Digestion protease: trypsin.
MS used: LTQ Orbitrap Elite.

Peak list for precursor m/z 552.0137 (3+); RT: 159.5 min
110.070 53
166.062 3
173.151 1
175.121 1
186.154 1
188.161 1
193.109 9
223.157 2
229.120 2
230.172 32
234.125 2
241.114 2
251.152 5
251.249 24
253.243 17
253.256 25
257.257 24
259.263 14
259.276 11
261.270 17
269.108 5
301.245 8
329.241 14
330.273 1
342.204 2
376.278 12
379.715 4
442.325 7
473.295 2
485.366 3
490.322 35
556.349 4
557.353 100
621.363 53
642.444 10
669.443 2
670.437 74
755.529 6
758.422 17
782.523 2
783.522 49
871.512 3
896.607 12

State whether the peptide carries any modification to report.
Affirmative: a TMT 6/10/11-plex tag on the N-terminus and a TMT 6/10/11-plex tag on K10.

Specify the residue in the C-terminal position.
K = lysine.

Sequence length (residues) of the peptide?
It has 10 residues.

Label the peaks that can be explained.
110.070: H immonium, 223.157: internal LH-28, 229.120: internal ID, 230.172: whole tag, 241.114: internal HM-28, 251.152: internal LH, 269.108: internal HM, 301.245: a1, 329.241: b1, 342.204: internal IDL, 376.278: y1, 379.715: y4^2, 442.325: b2, 473.295: y2-17, 490.322: y2, 557.353: b3, 621.363: y3, 642.444: a4, 670.437: b4, 755.529: a5, 758.422: y4, 783.522: b5, 871.512: y5, 896.607: b6

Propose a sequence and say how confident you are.
1. (tmt)-VIDLLLHMNK(tmt) 99%

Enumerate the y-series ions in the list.
y1, y2, y3, y4 and y5.

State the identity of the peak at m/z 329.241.
The peak at m/z 329.241 is assigned to b1, which represents the first residue (V), charge 1+.

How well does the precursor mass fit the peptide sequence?
Calc. m/z 552.0091, error +8.4 ppm.